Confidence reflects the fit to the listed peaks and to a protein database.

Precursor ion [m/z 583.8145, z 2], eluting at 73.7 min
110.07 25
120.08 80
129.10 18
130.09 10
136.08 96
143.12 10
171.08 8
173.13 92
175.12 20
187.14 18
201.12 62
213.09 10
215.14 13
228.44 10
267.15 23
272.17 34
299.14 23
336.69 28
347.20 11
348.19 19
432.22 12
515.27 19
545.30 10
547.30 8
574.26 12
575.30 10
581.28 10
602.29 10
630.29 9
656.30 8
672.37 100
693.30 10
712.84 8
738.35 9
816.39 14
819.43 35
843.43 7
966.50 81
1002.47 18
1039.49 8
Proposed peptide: TVFFPLDTAR
Certainty: confident, 99%
Precursor mass error: +1.1 ppm
Bond coverage: 5 of 9
Measured neutral mass: 1165.614 Da
Order not shown by the fragments: T1-V2, P5-D7, T8-A9
Assigned peaks:
mz,ion
120.08,F immonium
173.13,a2
175.12,y1
201.12,b2
336.69,y6²⁺
347.20,y3
348.19,b3
672.37,y6
819.43,y7
966.50,y8

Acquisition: Origin (species): Rattus norvegicus. The study profiles the proteins in two decellularized rat-derived scaffolds to judge their capacity to induce vascular regeneration as vascular grafts. It compares a decellularized polycaprolactone fiber skeleton reinforced biotube with decellularized thoracic artery using label-free proteomics. The proteins were cleaved with trypsin. Note that the data were acquired on Orbitrap Fusion with HCD fragmentation.